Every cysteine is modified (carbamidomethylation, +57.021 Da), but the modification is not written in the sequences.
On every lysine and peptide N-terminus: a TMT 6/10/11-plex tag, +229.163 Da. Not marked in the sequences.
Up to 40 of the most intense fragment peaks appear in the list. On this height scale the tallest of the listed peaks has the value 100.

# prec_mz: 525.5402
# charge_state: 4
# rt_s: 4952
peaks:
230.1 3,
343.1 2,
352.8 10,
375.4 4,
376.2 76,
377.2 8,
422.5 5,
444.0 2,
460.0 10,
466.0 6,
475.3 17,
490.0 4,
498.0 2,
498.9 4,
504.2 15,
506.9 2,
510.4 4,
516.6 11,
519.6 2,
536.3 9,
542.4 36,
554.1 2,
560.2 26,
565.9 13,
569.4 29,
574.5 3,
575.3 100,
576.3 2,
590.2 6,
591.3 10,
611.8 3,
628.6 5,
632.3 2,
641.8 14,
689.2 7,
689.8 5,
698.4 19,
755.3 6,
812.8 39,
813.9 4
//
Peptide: DLLSHEDAATLNDVK, almost certain, 99%
Molecular formula: C85[13C]8H153N21[15N]2O31 | Calculated monoisotopic mass: 2098.1312 Da | Error: +0.2 ppm | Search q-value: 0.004 | Organism: Mus musculus | Observed mass: 2098.132 Da | Order not shown by the fragments: D1-A9
Fragment matches: 352.8 -> y4^2+; 376.2 -> y1; 377.2 -> y1 isotope; 460.0 -> y6^2+; 475.3 -> y2; 590.2 -> y3; 591.3 -> b9^2+; 641.8 -> b10^2+; 698.4 -> b11^2+; 755.3 -> b12^2+; 812.8 -> b13^2+

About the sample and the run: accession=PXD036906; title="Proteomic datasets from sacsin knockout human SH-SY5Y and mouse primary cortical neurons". Sample organism: Mus musculus. Protein digestion was performed with trypsin. Tandem mass spectra were obtained by CID. Fragment tolerance: 0.5 m/z.